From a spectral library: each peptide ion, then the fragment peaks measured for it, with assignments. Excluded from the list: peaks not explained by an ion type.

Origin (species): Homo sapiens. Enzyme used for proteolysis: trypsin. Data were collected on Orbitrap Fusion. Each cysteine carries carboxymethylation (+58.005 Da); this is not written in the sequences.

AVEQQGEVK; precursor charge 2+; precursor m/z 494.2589
MZ 129.102 INT 16.4 y1-H2O
MZ 130.086 INT 7.5 y1-NH3
MZ 143.118 INT 100.0 a2
MZ 147.113 INT 17.1 y1
MZ 171.113 INT 34.5 b2
MZ 201.124 INT 4.0 int(VE-CO)
MZ 229.118 INT 4.0 int(VE)
MZ 246.182 INT 19.5 y2
MZ 315.131 INT 5.5 int(QGE)
MZ 432.248 INT 22.1 y4
MZ 542.294 INT 4.6 y5-H2O
MZ 543.281 INT 14.0 y5-NH3
MZ 560.307 INT 15.6 y5
MZ 670.357 INT 6.3 y6-H2O
MZ 671.341 INT 19.1 y6-NH3
MZ 688.366 INT 16.0 y6
MZ 799.399 INT 21.9 y7-H2O
MZ 817.411 INT 67.7 y7
ID confidence: near certain

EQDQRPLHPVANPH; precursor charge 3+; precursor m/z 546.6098
MZ 110.071 INT 100.0 immonium H
MZ 156.077 INT 48.0 y1
MZ 169.134 INT 23.4 int(PV-CO)
MZ 197.130 INT 12.6 int(PV)
MZ 235.119 INT 30.0 y2-H2O
MZ 253.131 INT 57.0 y2
MZ 317.671 INT 86.9 y6(2+)
MZ 367.175 INT 13.4 y3
MZ 382.210 INT 26.4 int(PVAN)
MZ 438.214 INT 33.0 y4
MZ 493.748 INT 12.4 b8-H2O(2+)
MZ 494.252 INT 13.2 b8-H2O(2+) 13C
MZ 502.754 INT 25.3 b8(2+)
MZ 537.283 INT 20.3 y5
MZ 540.612 INT 24.5 prec-H2O(3+)
MZ 634.337 INT 81.8 y6
MZ 684.351 INT 16.8 b12-H2O(2+)
MZ 693.357 INT 33.9 b12(2+)
MZ 839.445 INT 12.6 a7
MZ 849.420 INT 20.6 b7-H2O
MZ 867.438 INT 43.9 b7
MZ 986.485 INT 24.3 b8-H2O
MZ 1004.497 INT 63.2 b8
ID confidence: near certain